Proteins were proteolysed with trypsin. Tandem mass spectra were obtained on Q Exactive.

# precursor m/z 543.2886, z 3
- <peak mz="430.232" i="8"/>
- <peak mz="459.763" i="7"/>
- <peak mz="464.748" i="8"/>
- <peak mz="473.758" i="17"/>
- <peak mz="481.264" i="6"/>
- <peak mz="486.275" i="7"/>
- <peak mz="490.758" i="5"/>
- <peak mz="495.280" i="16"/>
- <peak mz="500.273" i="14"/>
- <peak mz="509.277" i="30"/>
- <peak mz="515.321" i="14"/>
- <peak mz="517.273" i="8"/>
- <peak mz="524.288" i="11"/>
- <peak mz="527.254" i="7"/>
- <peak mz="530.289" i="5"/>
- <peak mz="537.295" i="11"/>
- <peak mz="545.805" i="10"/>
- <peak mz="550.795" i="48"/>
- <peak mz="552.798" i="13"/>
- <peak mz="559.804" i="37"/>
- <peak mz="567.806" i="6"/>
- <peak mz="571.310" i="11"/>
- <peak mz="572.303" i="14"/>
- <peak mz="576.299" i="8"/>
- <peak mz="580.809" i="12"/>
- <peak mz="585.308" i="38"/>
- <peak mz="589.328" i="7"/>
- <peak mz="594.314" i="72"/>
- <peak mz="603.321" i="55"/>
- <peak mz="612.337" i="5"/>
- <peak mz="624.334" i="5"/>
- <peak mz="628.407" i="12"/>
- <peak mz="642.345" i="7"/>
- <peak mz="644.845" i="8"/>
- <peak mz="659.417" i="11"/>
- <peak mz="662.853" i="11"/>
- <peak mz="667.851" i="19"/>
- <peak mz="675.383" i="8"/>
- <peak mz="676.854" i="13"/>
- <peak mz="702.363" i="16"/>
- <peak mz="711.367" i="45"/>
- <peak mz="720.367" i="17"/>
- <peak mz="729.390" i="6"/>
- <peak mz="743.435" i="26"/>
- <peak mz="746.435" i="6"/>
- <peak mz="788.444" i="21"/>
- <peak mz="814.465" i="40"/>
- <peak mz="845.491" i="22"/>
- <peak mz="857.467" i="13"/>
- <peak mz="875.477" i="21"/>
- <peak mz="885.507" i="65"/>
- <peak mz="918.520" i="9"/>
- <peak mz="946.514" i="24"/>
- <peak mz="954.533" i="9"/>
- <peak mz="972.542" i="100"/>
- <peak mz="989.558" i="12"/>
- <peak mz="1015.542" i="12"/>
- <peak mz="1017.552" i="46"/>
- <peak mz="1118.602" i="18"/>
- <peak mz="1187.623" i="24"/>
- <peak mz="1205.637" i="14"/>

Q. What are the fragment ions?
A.
  788.444 b7+
  875.477 b8+ +S
  946.514 b9+ +A
  473.758 b9++
  1017.552 b10+ +A
  509.277 b10++
  1118.602 b11+ +T
  559.804 b11++
  1205.637 b12+ +S
  603.321 b12++
  676.854 b13++ +F
  720.367 b14++ +S
  857.467 b8-H2O+
  500.273 b10-H2O++
  550.795 b11-H2O++
  1187.623 b12-H2O+
  594.314 b12-H2O++
  667.851 b13-H2O++
  711.367 b14-H2O++
  918.520 a9+
  989.558 a10+

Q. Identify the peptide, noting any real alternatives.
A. GARKFVESAATSFSVA
Estimated confidence: 0.99
Next best: -

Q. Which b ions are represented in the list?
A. b7, b8, b9, b10, b11, b12, b13 and b14.

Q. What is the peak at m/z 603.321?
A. m/z 603.321 represents b12++, namely the first 12 residues (GARKFVESAATS), charge 2+.

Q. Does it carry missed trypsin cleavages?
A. The number of missed sites is 2: after R3 and K4.

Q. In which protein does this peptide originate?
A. Oxygen-evolving enhancer protein 2-1, chloroplastic (PSBP1, Q42029), residues 248 to 263; it is shared, with other genes numbering 1.